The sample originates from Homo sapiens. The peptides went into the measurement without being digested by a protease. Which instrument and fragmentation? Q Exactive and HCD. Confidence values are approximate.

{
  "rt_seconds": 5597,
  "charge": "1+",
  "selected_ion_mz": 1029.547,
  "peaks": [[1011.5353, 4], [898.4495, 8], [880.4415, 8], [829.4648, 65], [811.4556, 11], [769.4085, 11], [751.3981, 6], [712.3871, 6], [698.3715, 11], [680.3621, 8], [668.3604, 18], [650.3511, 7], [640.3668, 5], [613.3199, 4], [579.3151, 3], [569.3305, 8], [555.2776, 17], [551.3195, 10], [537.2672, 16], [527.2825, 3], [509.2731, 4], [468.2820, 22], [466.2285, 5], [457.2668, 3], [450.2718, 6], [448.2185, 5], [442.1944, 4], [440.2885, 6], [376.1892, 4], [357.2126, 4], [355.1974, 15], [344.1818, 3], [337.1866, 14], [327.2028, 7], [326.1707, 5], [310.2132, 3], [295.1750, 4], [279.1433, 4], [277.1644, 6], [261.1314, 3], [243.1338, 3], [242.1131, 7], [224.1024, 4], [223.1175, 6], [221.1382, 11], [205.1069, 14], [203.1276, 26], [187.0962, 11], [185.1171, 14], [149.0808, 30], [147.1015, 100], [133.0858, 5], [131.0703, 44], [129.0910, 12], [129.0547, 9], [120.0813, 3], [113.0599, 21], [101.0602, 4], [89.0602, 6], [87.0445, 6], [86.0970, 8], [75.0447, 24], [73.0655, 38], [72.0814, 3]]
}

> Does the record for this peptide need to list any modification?
No.

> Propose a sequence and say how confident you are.
AEPGSILTEL
Probability: 99%

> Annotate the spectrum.
86.0970,L/I immonium
224.1024,int(PGS-H2O)
242.1131,int(PGS)
243.1338,y_2-H2O
344.1818,y_3-H2O
355.1974,int(PGSI)
442.1944,b_5
457.2668,y_4-H2O
468.2820,int(PGSIL)
527.2825,a_6
537.2672,b_6-H2O
555.2776,b_6
569.3305,int(PGSILT)
640.3668,a_7
650.3511,b_7-H2O
668.3604,b_7
751.3981,b_8-H2O
769.4085,b_8
811.4556,y_8-H2O
829.4648,y_8
880.4415,b_9-H2O
898.4495,b_9
1011.5353,parent-H2O

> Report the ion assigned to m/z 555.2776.
The m/z 555.2776 peak is b_6, meaning the first 6 residues (AEPGSI), charge 1+.